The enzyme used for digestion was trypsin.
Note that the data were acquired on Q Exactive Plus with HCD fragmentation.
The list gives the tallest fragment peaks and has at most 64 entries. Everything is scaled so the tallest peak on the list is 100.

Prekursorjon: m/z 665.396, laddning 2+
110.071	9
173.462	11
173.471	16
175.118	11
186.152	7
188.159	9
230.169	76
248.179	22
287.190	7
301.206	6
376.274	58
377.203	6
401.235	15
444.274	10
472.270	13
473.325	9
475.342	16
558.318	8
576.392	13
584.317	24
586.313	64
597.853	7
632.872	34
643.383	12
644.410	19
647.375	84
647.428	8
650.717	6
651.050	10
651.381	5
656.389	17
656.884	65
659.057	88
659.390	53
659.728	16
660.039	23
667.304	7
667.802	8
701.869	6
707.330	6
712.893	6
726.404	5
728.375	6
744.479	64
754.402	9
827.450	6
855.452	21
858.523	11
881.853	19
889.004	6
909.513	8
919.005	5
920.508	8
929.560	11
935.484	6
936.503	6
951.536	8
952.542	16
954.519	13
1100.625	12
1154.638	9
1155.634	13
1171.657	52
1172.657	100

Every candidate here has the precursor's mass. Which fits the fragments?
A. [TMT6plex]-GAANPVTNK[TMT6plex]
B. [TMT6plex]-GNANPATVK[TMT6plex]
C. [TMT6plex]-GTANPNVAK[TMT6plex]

B, peptide [TMT6plex]-GNANPATVK[TMT6plex].

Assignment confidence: confident, 99%
Assignments: 230.169 = tag ion; 656.884 = precursor-NH3++; 586.313 = b4+; 744.479 = y5+; 376.274 = y1+; 855.452 = b7+; 656.389 = precursor-H2O++; 475.342 = y2+; 401.235 = b2+; 954.519 = b8+; 576.392 = y3+; 472.270 = b3+; 858.523 = y6+; 929.560 = y7+; 444.274 = a3+; 754.402 = b6+; 558.318 = a4+; 647.428 = y4+; 287.190 = b1+; 827.450 = a7+; 936.503 = b8-H2O+; 726.404 = a6+